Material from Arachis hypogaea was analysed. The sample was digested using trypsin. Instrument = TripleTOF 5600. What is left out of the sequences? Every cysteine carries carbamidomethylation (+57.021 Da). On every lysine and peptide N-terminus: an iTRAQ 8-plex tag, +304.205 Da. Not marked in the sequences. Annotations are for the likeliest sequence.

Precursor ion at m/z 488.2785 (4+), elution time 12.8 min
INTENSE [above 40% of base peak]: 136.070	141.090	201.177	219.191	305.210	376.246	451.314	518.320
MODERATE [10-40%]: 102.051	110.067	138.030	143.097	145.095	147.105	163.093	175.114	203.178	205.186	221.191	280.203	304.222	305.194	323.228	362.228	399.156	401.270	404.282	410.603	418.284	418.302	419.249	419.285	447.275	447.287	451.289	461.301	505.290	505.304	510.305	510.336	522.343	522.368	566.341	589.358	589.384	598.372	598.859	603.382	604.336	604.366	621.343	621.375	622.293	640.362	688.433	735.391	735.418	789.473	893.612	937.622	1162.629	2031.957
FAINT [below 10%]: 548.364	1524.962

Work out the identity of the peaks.
451.314 = y_1; 376.246 = b_1; 447.287 = b_2; 518.320 = b_3; 589.358 = b_4; 688.433 = b_5; 789.473 = b_6; 419.285 = a_2; 305.210 = whole tag

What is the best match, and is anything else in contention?
* AAAAVTPANDELAK (confidence 99%)